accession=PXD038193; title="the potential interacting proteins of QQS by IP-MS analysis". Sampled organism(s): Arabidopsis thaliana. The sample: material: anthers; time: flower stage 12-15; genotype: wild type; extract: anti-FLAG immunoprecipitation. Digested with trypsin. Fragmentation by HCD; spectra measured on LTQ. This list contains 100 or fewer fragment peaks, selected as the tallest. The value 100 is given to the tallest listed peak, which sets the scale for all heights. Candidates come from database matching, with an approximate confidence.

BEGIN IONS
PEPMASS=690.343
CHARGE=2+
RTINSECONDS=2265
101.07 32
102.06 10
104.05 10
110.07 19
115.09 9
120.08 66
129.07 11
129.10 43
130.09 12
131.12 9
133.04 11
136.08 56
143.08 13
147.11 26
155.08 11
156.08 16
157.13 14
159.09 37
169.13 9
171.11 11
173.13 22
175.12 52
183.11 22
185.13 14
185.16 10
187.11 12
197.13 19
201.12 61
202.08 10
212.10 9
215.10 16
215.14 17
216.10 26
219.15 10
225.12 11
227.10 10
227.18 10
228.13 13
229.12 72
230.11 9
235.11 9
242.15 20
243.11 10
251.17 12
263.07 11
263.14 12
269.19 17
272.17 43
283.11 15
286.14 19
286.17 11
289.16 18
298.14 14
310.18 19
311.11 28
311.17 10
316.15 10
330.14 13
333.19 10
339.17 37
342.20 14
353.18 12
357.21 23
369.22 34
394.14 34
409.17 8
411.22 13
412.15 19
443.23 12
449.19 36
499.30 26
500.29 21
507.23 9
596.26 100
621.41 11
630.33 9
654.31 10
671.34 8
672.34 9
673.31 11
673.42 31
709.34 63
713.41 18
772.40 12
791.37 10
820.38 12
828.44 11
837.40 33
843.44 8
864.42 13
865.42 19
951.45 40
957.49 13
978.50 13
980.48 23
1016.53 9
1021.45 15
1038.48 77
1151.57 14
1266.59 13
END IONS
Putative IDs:
  IDISNQIFC[Carbamidomethyl]NR: very strong
Chemical formula: C58H94N18O19S; Calculated mass: 1378.6663 Da; Matched intensity: 39%; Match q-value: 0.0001; Observed mass: 1378.671 Da; Order not shown by the fragments: none
Ions assigned: 175.12 = y(1) | 289.16 = y(2) | 449.19 = y(3) | 596.26 = y(4) | 709.34 = y(5) | 837.40 = y(6) | 951.45 = y(7) | 1038.48 = y(8) | 1151.57 = y(9) | 1266.59 = y(10) | 229.12 = b(2) | 342.20 = b(3) | 671.34 = b(6) | 820.38 = y(6)-NH3 | 1021.45 = y(8)-NH3 | 411.22 = b(4)-H2O | 654.31 = b(6)-NH3 | 201.12 = a(2) | 298.14 = internal-DIS-H2O | 316.15 = internal-DIS | 330.14 = internal-SNQ | 443.23 = internal-ISNQ | 101.07 = imm(Q) | 120.08 = imm(F) | 133.04 = imm(C(cam))